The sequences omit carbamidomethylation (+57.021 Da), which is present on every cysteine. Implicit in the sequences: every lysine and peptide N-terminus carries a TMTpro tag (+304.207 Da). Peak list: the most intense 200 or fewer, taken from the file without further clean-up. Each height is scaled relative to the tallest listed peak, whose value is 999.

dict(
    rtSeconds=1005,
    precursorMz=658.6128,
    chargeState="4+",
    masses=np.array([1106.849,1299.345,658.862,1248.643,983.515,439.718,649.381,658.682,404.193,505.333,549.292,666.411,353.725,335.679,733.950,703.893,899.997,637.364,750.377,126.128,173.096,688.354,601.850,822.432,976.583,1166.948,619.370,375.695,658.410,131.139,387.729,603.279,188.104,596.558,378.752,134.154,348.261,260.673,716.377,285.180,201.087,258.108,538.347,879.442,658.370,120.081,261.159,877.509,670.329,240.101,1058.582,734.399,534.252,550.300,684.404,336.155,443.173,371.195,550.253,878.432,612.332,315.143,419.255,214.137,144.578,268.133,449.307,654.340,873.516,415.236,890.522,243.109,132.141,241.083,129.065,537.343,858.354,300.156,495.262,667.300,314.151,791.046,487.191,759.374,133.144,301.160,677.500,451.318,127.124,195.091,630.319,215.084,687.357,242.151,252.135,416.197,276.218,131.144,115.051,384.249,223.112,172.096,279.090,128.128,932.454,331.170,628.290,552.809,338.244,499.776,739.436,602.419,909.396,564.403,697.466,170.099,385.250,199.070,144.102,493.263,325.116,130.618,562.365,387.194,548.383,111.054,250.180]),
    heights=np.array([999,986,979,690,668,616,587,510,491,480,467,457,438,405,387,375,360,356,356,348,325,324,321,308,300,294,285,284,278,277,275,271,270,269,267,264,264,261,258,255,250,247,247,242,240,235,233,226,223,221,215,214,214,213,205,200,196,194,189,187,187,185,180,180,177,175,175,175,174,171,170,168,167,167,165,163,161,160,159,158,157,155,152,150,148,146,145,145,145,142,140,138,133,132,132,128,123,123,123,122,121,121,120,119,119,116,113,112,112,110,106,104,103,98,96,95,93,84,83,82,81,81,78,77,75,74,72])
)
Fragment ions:
451.318,y1
538.347,y2
666.411,y3
877.509,y12++
419.255,b1
750.377,b4
878.432,b5
260.673,y2-H2O++
649.381,y3-NH3
890.522,y5-NH3
976.583,y6-H2O
126.128,reporter ion
127.124,reporter ion
128.128,reporter ion
131.139,reporter ion
131.144,reporter ion
132.141,reporter ion
133.144,reporter ion
134.154,reporter ion
Likeliest peptide: NMAEQIIQEIYSQIQSK
Reliability: fairly confident
Elemental formula: C103[13C]14H193N25[15N]4O36S | Calculated mass: 2630.4235 Da | Explained intensity: 16% | Backbone bonds with an ion: 6 of 16 | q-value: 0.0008 | From protein: Transketolase (TKT, P29401) | Species: Homo sapiens | Precursor neutral mass: 2630.422 Da

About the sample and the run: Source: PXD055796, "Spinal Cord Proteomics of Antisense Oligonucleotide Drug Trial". In terms of species, the sample is from Homo sapiens. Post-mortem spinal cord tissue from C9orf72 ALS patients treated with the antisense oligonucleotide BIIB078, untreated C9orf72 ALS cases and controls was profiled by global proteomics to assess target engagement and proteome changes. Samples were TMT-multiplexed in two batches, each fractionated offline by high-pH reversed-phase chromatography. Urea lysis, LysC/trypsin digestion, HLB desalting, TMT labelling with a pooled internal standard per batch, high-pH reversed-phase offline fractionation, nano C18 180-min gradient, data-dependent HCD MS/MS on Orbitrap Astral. Sample conditions: run type: fraction series; material: spinal cord tissue; extract: high-pH reversed-phase peptide fraction; fraction: 28. Protease for the digest: trypsin. Fragmentation was carried out by HCD, with Orbitrap Astral as the instrument.